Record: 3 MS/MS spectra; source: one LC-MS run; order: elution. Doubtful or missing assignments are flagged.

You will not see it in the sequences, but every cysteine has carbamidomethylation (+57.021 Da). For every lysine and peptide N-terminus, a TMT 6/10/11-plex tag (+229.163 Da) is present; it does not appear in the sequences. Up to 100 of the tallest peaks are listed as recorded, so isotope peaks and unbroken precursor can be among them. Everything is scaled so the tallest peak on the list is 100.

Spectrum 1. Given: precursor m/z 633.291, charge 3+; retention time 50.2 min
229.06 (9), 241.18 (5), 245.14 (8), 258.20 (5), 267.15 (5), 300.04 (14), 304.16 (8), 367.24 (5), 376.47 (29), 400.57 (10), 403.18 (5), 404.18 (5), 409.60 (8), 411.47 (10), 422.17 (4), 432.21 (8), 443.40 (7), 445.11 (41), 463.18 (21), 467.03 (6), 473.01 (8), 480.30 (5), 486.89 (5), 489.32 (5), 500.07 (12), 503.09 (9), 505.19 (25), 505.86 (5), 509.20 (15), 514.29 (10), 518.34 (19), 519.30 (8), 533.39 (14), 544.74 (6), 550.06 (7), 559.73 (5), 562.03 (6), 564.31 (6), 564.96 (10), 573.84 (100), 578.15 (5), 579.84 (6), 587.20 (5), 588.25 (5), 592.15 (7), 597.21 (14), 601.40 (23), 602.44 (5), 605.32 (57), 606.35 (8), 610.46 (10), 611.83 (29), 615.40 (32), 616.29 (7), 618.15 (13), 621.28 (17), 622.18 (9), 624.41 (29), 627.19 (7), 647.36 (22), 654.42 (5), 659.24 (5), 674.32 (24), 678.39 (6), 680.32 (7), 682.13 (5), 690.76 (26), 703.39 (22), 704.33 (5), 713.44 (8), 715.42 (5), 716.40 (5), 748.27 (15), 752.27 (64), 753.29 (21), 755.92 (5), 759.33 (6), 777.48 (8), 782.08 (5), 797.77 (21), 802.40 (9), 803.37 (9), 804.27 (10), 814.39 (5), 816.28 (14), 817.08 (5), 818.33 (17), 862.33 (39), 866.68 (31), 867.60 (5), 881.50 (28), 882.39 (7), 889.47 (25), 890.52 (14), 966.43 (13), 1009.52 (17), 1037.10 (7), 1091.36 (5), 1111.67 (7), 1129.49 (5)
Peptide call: SAN(deam)AEDAQEFSDVER
Match confidence: 0.90
Chemical formula: C75[13C]4H121N20[15N]O33 | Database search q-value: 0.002 | Protein: Protein S100-A14 (S100A14, Q9HCY8) | Protein's organism: Homo sapiens | Order taken from the database: S1-A2, N3-E5
Ions assigned: 573.84 (b9^2); 752.27 (y6); 605.32 (y5); 445.11 (b7^2); 862.33 (b14^2); 881.50 (y7); 690.76 (b11^2); 889.47 (b7); 505.19 (y8^2); 703.39 (b5); 647.36 (b10^2); 753.29 (y6 isotope); 518.34 (y4); 1009.52 (y8); 818.33 (b6); 509.20 (b8^2); 748.27 (b12^2); 890.52 (b7 isotope); 564.96 (b9-H2O^2); 304.16 (y2); 519.30 (y4 isotope); 606.35 (y5 isotope); 882.39 (y7 isotope); 403.18 (y3); 755.92 (y13^2); 1129.49 (b9-NH3); 704.33 (b5 isotope)

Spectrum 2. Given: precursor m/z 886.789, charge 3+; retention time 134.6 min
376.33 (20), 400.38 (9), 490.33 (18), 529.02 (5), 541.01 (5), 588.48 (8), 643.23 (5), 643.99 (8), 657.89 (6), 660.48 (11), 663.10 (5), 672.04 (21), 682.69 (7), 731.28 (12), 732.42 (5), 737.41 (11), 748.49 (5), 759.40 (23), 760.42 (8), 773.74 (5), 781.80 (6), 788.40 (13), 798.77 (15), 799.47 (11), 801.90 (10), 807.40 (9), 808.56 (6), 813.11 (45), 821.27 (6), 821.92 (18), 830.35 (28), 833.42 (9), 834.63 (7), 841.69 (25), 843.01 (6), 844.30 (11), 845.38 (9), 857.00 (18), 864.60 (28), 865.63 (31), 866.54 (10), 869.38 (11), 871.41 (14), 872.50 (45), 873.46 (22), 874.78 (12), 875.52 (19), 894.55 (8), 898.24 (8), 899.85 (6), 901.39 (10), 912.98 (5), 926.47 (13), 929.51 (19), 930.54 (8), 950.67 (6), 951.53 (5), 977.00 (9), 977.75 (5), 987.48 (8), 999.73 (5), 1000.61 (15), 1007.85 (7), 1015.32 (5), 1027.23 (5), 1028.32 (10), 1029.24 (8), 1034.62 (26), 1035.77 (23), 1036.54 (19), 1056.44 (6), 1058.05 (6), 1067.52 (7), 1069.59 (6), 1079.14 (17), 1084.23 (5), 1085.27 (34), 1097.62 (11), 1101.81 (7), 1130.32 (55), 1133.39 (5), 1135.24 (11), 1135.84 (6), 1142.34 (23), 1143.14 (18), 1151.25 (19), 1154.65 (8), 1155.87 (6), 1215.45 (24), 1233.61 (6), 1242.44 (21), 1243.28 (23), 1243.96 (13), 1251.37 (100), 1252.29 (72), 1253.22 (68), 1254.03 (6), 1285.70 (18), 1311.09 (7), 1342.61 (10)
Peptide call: GIGMGNIGPAGMGMEGIGFGINK + a sodium ion in place of a proton (+21.982 Da) (site open)
Match confidence: 0.90
Protein: Heterogeneous nuclear ribonucleoprotein M (HNRNPM, P52272) | Protein's organism: Homo sapiens
Ions assigned: 1130.32 (y21^2); 813.11 (b15^2); 872.50 (b7); 1085.27 (b21^2); 865.63 (y15^2); 864.60 (y6); 1034.62 (y8); 841.69 (b16^2); 1142.34 (b22^2); 759.40 (b6); 873.46 (b7 isotope); 672.04 (b13^2); 376.33 (y1); 929.51 (b8); 1285.70 (b12); 490.33 (y2); 926.47 (b18^2); 1097.62 (b10); 737.41 (b14^2); 660.48 (y4); 1342.61 (b13); 807.40 (y5); 400.38 (b2); 930.54 (b8 isotope); 1154.65 (b11); 760.42 (b6 isotope); 898.24 (b17^2); 588.48 (b4); 1069.59 (a10); 808.56 (y5 isotope); 950.67 (y17^2)

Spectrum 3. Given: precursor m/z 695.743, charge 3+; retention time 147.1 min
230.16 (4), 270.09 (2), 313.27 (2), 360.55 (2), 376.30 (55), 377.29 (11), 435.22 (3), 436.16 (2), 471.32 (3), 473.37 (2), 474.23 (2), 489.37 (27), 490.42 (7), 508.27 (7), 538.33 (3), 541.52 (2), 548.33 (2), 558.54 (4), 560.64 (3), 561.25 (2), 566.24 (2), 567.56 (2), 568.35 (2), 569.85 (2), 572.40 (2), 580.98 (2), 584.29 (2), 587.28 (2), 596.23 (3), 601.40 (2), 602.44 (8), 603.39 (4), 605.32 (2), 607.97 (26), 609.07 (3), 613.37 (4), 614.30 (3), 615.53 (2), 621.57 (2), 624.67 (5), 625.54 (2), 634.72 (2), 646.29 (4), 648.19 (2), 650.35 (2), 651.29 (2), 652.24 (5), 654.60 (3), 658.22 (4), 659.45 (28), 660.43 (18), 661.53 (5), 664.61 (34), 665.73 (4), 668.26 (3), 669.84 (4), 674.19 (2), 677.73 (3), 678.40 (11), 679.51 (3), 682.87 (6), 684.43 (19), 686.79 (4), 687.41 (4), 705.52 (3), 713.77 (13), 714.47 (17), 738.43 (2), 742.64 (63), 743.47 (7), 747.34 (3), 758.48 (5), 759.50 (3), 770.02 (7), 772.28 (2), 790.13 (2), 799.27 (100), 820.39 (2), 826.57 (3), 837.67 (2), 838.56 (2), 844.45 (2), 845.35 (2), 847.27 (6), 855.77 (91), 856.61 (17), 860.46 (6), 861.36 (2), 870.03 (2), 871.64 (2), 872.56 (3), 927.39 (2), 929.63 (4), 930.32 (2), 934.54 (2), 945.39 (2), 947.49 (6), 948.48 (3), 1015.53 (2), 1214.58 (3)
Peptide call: N(deam)AGNCLSPAVIVGLLK
Match confidence: 0.80
Other contenders: NAGN(deam)CLSPAVIVGLLK, 0.15
Protein: D-3-phosphoglycerate dehydrogenase (PHGDH, O43175) | Protein's organism: Homo sapiens
Ions assigned under the best match: 799.27 (b14^2); 855.77 (b15^2); 742.64 (b13^2); 376.30 (y1); 664.61 (b11^2); 659.45 (y4); 489.37 (y2); 607.97 (b10^2); 713.77 (b12^2); 377.29 (y1 isotope); 602.44 (y3); 490.42 (y2 isotope); 947.49 (b7); 860.46 (b6); 758.48 (y5); 603.39 (y3 isotope); 613.37 (y10^2); 471.32 (y2-H2O); 948.48 (b7 isotope); 1214.58 (b10); 747.34 (b5); 861.36 (b6 isotope); 473.37 (b3); 871.64 (y6); 587.28 (b4)

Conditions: Source organism: Homo sapiens. Conditions of this sample: fraction: 2. Digested with trypsin. Precursors were fragmented using CID; instrument: Orbitrap Fusion Lumos. Fragments were measured at unit resolution, so match them within 0.5 m/z.